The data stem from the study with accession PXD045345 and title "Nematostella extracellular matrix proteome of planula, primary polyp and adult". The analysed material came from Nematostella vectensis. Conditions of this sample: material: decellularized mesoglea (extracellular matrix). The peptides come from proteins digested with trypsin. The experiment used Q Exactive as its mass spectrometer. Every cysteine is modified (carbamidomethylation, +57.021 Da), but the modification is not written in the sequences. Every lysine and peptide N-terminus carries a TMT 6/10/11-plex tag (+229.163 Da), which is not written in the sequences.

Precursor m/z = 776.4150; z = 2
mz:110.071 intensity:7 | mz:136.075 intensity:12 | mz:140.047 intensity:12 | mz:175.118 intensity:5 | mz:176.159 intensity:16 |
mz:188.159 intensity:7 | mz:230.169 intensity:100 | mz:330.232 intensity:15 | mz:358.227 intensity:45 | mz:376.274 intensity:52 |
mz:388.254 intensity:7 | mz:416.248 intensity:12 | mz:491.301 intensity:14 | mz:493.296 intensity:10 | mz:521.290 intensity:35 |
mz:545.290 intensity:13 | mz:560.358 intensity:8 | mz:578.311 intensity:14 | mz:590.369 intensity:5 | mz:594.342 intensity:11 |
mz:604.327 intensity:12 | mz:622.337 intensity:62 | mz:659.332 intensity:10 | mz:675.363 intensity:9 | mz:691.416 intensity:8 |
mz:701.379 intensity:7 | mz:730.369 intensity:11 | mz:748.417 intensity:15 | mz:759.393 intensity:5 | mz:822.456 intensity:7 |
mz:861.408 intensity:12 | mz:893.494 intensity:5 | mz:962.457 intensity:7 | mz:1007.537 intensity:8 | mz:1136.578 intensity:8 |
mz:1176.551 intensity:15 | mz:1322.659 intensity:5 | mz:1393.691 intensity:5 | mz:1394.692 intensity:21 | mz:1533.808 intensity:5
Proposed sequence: WENAMTVDK (99%)
Modifications: only the fixed ones | Formula: C63[13C]8H112N14[15N]2O20S | Calculated monoisotopic mass: 1550.8169 Da | Precursor error: -0.9 ppm | Intensity explained: 46% | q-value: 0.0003 | Source protein: alpha-L-fucosidase (NEMVEDRAFT_v1g198796, A7RLD1) | Residues: 283-291 | Protein's organism: Nematostella vectensis | Stretches of unproven order: none
Identified fragments:
230.169 cleaved tag
376.274 y1
1176.551 b8
491.301 y2
545.290 b2
416.248 b1
861.408 b5
730.369 b4
659.332 b3
691.416 y4
1007.537 y7
1136.578 y8
822.456 y5
388.254 a1
962.457 b6
893.494 y6
590.369 y3